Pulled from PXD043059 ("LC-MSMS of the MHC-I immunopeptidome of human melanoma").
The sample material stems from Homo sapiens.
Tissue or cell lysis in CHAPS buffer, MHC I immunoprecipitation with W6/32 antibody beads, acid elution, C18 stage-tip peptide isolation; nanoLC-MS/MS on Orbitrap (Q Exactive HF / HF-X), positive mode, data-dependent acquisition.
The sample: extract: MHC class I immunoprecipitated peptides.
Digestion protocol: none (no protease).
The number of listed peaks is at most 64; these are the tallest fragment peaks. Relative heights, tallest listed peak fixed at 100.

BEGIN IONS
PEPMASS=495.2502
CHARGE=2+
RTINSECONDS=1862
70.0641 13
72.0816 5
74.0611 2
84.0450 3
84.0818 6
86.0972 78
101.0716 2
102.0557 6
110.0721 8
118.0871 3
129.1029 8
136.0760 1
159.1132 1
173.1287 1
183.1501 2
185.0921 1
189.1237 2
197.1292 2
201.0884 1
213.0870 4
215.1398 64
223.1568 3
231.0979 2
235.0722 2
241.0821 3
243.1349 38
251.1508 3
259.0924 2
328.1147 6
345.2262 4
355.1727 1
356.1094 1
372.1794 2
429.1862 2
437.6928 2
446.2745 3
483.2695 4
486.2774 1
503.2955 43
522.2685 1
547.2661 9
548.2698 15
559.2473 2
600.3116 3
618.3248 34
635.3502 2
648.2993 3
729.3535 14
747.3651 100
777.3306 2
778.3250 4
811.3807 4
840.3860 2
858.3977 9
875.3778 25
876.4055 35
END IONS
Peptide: LEEDGTRAV
Posterior probability: 0.99
Formula: C40H68N12O17
Intensity explained: 76%
Bonds covered: 8 of 8
Measured neutral mass: 988.486 Da
Peak annotations: 747.3651 -> y7 | 86.0972 -> imm(L/I) | 215.1398 -> a2 | 503.2955 -> y5 | 243.1349 -> b2 | 876.4055 -> y8 | 618.3248 -> y6 | 729.3535 -> y7-H2O | 858.3977 -> y8-H2O | 102.0557 -> imm(E) | 72.0816 -> imm(V) | 345.2262 -> y3 | 84.0450 -> imm(E-H2O) | 600.3116 -> y6-H2O | 241.0821 -> int EE-H2O | 446.2745 -> y4 | 118.0871 -> y1 | 259.0924 -> int EE | 372.1794 -> b3 | 231.0979 -> int EE-CO | 74.0611 -> imm(T) | 189.1237 -> y2